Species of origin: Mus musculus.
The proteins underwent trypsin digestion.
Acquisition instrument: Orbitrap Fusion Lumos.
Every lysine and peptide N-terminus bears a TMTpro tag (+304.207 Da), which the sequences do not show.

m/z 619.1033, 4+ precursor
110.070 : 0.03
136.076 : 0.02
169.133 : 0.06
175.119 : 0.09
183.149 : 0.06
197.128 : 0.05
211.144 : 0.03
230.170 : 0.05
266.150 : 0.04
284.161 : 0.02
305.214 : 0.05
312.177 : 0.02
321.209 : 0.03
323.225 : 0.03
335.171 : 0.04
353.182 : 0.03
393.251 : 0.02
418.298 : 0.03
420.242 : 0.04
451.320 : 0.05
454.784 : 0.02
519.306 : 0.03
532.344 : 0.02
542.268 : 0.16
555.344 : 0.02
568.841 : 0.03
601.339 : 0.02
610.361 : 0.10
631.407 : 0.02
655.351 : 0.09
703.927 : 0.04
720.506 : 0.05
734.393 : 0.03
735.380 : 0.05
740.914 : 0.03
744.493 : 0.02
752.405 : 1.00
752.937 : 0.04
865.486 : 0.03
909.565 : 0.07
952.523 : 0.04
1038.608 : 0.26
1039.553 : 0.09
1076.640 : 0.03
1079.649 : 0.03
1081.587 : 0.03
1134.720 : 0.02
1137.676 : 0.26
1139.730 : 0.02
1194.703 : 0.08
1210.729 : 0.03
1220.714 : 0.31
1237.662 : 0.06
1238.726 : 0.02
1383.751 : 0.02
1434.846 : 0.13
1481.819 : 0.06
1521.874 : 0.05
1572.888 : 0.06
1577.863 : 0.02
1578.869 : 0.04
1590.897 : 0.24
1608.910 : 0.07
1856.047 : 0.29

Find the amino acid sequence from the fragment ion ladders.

For the precursor at m/z 619.1033 in charge state 4+, the neutral mass is 2472.384 Da.

Reading the y ions from the C-terminus, with water plus a proton (19.018) as the start:
y1 175.119: +156.101 = R
y2 312.177: +137.058 = H
y4 542.268: +230.091 = a gap that fits E + T, or M + V (order open)
y5 655.351: +113.083 = L/I
y6 752.405: +97.054 = P
y7 865.486: +113.081 = L/I
y8 952.523: +87.037 = S
y9 1039.553: +87.030 = S
Last y ion to whole peptide (MH+): 1433.84 = an unread stretch

The b ladder begins at 1.007 (a proton) and is read from the N-terminus:
b1 420.242: +419.235 = D with the terminal +304.21
b3 909.565: +489.323 = a gap that fits G + K(+304.21) (order open)
b4 1038.608: +129.043 = E
b5 1137.676: +99.068 = V
b6 1238.726: +101.050 = T
b8 1434.846: +196.120 = a gap that fits P + V (order open)
b9 1521.874: +87.028 = S
b10 1608.910: +87.036 = S

That gives D<gap 489.323>EVT<gap 196.120>SSLPL<gap 230.091>HR; these steps do not settle the rest. Mass does not tell L from I, so L stands for either.

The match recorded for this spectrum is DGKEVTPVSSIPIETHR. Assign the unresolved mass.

The gap of 489.323 is GK[+304.2071], calculated 489.324.
The gap of 196.120 is PV, calculated 196.121.
The gap of 230.091 is ET, calculated 230.090.
The whole peptide comes to 2472.383 Da, against 2472.384 measured.

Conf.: almost certain
Fragment ions:
- y1 +R, 175.119
- y2 +H, 312.177
- y4 +ET, 542.268
- y5 +I, 655.351
- y6 +P, 752.405
- y7 +I, 865.486
- y8 +S, 952.523
- y9 +S, 1039.553
- b1 +D, 420.242
- b3 +GK, 909.565
- b4 +E, 1038.608
- b5 +V, 1137.676
- b6 +T, 1238.726
- b8 +PV, 1434.846
- b9 +S, 1521.874
- b10 +S, 1608.910
- y6-H2O, 734.393
- y6-NH3, 735.380
- b6-H2O, 1220.714
- b10-H2O, 1590.897
- a6, 1210.729
- int(PV-CO), 169.133
- int(IP-CO), 183.149
- int(PV), 197.128
- int(IP), 211.144
- int(PVS-H2O), 266.150
- int(PVS), 284.161
- immonium H, 110.070
- whole tag, 305.214